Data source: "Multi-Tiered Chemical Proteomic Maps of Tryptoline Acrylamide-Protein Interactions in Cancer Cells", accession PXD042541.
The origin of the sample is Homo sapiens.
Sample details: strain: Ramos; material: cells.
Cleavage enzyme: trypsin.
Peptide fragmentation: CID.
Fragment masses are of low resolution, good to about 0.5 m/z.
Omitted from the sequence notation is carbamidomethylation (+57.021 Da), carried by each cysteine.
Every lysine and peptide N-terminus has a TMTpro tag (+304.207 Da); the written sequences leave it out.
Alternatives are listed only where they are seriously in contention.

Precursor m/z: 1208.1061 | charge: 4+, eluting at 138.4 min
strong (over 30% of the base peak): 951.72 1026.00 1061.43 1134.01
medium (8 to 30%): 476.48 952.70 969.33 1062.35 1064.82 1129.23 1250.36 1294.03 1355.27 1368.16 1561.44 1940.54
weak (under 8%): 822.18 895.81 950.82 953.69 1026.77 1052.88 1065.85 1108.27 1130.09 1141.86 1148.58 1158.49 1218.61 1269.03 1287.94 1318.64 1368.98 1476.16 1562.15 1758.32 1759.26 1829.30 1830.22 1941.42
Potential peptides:
1) LITEENEEEHN(+0.98)FFLAPGTCVVDTGITNSQTLIPDCQK - 45%
2) LITEEN(+0.98)EEEHNFFLAPGTCVVDTGITNSQTLIPDCQK - 35%
The fragments leave the site open.
Peak identities for the first candidate:
y5²⁺	476.48
y5	951.72
y5 iso1	952.70
b14²⁺	1026.00
b15²⁺	1061.43
y6	1064.82
y6 iso1	1065.85
b7	1134.01
b20²⁺	1318.64
b21²⁺	1368.16
b25²⁺	1561.44